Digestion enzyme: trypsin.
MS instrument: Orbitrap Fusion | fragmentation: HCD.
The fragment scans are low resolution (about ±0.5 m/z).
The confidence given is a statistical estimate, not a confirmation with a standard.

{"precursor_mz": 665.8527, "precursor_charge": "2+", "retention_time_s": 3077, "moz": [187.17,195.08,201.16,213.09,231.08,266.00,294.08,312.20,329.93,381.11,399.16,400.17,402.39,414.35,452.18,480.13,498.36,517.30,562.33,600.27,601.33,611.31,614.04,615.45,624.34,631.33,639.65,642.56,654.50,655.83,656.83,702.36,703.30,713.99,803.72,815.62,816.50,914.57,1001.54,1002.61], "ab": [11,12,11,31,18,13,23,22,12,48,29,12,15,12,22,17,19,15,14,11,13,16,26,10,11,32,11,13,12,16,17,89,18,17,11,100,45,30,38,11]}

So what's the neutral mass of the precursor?
1329.691 Da. Working: subtract the proton mass 1.00728 from the m/z, then multiply by 2.

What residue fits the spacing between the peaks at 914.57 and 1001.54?
The step is 86.97; serine (S) has residue mass 87.03 and matches it.

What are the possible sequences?
#1 ETVSVIANDLNR	99%

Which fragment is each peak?
* 815.62 = y7
* 702.36 = y6
* 816.50 = y7 iso1
* 1001.54 = y9
* 631.33 = y5
* 213.09 = b2-H2O
* 914.57 = y8
* 399.16 = b4-H2O
* 312.20 = b3-H2O
* 498.36 = b5-H2O
* 231.08 = b2
* 703.30 = y6 iso1
* 656.83 = p-H2O++
* 611.31 = b6-H2O
* 402.39 = y3
* 517.30 = y4
* 601.33 = y11++ or a6
* 1002.61 = y9 iso1

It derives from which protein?
Inositol-3-phosphate synthase (BK022_13930, A0A1S1P4I2), residues 122 to 133.